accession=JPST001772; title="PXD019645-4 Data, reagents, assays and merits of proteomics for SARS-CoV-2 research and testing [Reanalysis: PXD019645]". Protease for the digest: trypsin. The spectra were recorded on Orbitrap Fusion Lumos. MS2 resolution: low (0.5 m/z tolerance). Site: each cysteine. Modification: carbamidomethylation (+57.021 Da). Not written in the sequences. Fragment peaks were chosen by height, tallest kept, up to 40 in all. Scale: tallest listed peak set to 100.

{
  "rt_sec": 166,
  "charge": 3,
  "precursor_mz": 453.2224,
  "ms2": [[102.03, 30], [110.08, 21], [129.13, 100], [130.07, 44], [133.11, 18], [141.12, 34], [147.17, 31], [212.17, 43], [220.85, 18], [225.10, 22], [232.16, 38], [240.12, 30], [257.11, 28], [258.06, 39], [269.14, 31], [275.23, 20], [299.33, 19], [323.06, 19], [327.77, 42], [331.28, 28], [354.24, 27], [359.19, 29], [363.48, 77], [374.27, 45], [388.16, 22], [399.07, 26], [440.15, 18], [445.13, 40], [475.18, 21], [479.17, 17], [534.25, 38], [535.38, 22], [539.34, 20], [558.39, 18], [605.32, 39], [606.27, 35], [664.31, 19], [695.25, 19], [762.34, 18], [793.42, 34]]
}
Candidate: DKSHEGVACVQK
Confidence: firm, 99%
Close rivals: none found
Elemental formula: C55H92N18O20S | Calculated monoisotopic mass: 1356.6456 Da | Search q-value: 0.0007 | Precursor neutral mass: 1356.645 Da | Stretches of unproven order: D1-S3, H4-E5
Annotation: y1 (147.17), y2 (275.23), y3 (374.27), y4 (534.25), y5 (605.32), b3 (331.28), b5 2+ (299.33), b6 2+ (327.77), y1-H2O (129.13), y2-H2O (257.11), imm(H) (110.08)